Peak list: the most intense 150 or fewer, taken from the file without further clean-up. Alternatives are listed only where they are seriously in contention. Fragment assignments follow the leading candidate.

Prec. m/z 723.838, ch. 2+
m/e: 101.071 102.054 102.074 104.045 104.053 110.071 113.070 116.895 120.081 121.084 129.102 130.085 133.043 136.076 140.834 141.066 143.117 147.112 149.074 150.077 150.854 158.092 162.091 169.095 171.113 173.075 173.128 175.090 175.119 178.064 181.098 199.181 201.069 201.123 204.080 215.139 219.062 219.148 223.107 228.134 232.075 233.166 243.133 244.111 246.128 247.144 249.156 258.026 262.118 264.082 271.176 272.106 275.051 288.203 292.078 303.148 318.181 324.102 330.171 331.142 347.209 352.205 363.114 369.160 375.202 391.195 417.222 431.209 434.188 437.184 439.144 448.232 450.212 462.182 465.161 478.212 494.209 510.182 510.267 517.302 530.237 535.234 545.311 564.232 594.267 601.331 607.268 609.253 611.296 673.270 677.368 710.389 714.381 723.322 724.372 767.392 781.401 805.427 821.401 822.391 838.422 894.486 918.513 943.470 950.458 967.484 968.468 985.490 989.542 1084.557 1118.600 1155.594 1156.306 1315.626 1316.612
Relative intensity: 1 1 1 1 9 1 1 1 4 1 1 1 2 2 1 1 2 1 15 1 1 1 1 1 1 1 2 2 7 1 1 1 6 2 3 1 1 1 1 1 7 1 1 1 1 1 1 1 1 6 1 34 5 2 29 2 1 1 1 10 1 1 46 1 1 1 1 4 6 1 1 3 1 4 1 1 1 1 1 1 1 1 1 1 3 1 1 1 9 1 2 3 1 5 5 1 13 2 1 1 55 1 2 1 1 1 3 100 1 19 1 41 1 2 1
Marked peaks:
y(1) +R	175.119
y(2) +L	288.203
y(3) +C[+57.0215]	448.232
y(4) +Y	611.296
y(6) +GI	781.401
y(7) +G	838.422
y(8) +F	985.490
y(9) +V	1084.557
y(10) +A	1155.594
y(11) +C[+57.0215]	1315.626
b(2) +MC[+57.0215]	292.078
b(3) +A	363.114
b(4) +V	462.182
b(5) +F	609.253
y(1)-NH3	158.092
y(2)-NH3	271.176
y(3)-NH3	431.209
y(4)-NH3	594.267
y(7)-NH3	821.401
y(8)-NH3	968.468
a(2)	264.082
a(4)	434.188
int. AV-CO	143.117
int. AV	171.113
int. C[+57.0215]A-CO	204.080
int. VF-CO	219.148
int. GGI	228.134
int. C[+57.0215]A	232.075
int. VF	247.144
int. FGG	262.118
int. AVF	318.181
int. YC[+57.0215]	324.102
int. C[+57.0215]AV	331.142
int. AVFG	375.202
int. GGIY	391.195
int. IYC[+57.0215]	437.184
int. C[+57.0215]AVF	478.212
int. GIYC[+57.0215]	494.209
Imm-M	104.053
Imm-F	120.081
Imm-C(cam)	133.043
Imm-Y	136.076
Imm-F 13C	121.084
Match: MC[+57.0215]AVFGGIYC[+57.0215]LR 99%
Mods: carbamidomethylation on C2 and carbamidomethylation on C10
Bond coverage: 10 of 11
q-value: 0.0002
Precursor neutral mass: 1445.661 Da

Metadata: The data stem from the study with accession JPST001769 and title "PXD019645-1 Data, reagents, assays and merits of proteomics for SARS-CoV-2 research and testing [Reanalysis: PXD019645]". Proteolysis: trypsin. The data come from Orbitrap Fusion Lumos.